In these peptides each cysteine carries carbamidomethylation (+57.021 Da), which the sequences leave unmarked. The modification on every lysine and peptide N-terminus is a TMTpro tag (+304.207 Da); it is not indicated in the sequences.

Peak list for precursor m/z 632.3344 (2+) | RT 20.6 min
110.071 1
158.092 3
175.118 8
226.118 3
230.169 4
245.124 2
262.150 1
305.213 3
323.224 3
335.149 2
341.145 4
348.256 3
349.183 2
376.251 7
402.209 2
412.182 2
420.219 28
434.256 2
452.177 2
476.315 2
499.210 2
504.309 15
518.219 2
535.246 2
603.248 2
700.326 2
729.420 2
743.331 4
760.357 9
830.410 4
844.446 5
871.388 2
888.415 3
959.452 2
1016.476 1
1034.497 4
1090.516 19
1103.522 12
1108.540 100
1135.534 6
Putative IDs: {"AQPQDASSR": 0.99}
Mods: only the fixed ones
Elemental formula: C45[13C]7H87N15[15N]2O19
Theoretical neutral mass: 1262.6540 Da
Mass error: +0.2 ppm
Share of listed intensity explained: 39%
Cleavages seen: 7 of 8
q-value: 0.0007
Protein: Acylglycerol kinase, mitochondrial (Agk, Q9ESW4)
Protein positions: 287-295
Protein's organism: Mus musculus
Order not shown by the fragments: P3-Q4
Matched peaks: 158.092 (y_1-NH3) | 175.118 (y_1) | 245.124 (y_2-NH3) | 262.150 (y_2) | 305.213 (whole tag) | 341.145 (PQD internal) | 348.256 (a_1) | 349.183 (y_3) | 376.251 (b_1) | 402.209 (y_4-H2O) | 412.182 (PQDA internal) | 420.219 (y_4) | 476.315 (a_2) | 499.210 (PQDAS internal) | 504.309 (b_2) | 518.219 (y_5-NH3) | 535.246 (y_5) | 729.420 (b_4) | 743.331 (y_7-NH3) | 760.357 (y_7) | 844.446 (b_5) | 871.388 (y_8-NH3) | 888.415 (y_8)

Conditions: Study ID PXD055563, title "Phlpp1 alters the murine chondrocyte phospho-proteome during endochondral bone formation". Sampled organism(s): Mus musculus. Sample conditions: material: chondrocytes; extract: total protein (unenriched); fraction: 03. The digestion used trypsin. Spectrometer: Orbitrap Fusion Lumos.